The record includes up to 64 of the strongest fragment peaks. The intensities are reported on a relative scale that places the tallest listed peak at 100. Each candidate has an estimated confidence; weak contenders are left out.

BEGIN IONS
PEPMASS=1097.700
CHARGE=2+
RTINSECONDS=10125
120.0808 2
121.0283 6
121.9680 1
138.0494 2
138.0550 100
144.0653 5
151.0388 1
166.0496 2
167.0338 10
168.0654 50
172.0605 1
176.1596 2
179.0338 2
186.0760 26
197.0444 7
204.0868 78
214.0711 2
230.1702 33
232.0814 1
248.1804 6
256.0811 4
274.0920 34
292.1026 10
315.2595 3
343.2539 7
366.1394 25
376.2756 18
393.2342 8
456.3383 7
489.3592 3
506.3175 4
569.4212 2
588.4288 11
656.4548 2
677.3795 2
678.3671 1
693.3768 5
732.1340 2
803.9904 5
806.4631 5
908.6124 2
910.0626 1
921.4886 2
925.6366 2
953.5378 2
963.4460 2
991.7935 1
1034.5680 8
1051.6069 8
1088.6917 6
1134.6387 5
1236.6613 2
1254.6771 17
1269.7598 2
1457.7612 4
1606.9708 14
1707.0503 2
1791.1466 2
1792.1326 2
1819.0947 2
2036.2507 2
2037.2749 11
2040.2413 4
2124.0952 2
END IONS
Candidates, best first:
* [+229.1629]-ILISLRPQELVDVIK[+229.1629], probability 90%
Modified residues: a TMT 6/10/11-plex tag on the N-terminus and a TMT 6/10/11-plex tag on K15 | Molecular formula: C96[13C]8H182N22[15N]2O26 | Theoretical neutral mass: 2193.3866 Da | Explained intensity: 19% | Bonds covered: 8 of 14 | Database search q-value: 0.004 | Protein: Inositol 1,4,5-trisphosphate-gated calcium channel ITPR3 (ITPR3, Q14573) | Protein's organism: Homo sapiens
Fragment matches: 376.2756 y1, 489.3592 y2, 588.4288 y3, 1269.7598 y9, 343.2539 b1, 456.3383 b2, 569.4212 b3, 656.4548 b4, 925.6366 b6, 1606.9708 b12, 803.9904 b12^2+, 910.0626 b14^2+, 908.6124 b6-NH3, 315.2595 a1, 1088.6917 precursor-H2O^2+, 230.1702 cleaved tag

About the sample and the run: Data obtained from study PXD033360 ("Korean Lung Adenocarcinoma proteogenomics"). Source organism: Homo sapiens. Sample details: material: lung tissue; clinical group: never-smoker lung adenocarcinoma without EGFR or ALK alteration; extract: tryptic peptides, high-pH reversed-phase fraction, global proteome; fraction: 3. Protease used: trypsin. The instrument in this experiment was Q Exactive; ions were fragmented by HCD.